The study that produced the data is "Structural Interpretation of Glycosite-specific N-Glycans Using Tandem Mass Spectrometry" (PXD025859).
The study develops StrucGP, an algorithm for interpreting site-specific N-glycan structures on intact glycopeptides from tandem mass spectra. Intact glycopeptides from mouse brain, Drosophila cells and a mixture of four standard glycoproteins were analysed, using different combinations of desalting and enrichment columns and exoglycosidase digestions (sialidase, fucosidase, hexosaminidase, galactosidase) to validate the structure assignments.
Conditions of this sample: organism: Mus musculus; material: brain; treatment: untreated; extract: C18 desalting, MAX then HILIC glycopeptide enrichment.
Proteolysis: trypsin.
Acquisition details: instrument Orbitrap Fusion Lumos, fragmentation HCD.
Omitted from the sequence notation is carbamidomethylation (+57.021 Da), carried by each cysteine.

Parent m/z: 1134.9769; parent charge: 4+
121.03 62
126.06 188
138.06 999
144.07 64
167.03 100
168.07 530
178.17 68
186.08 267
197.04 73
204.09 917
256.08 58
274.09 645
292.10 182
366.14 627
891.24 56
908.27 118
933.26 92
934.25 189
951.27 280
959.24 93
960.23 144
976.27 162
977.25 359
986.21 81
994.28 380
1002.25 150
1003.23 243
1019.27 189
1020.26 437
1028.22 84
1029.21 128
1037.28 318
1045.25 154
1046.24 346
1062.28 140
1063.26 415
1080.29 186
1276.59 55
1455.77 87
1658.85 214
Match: unidentified
Observed mass: 4535.878 Da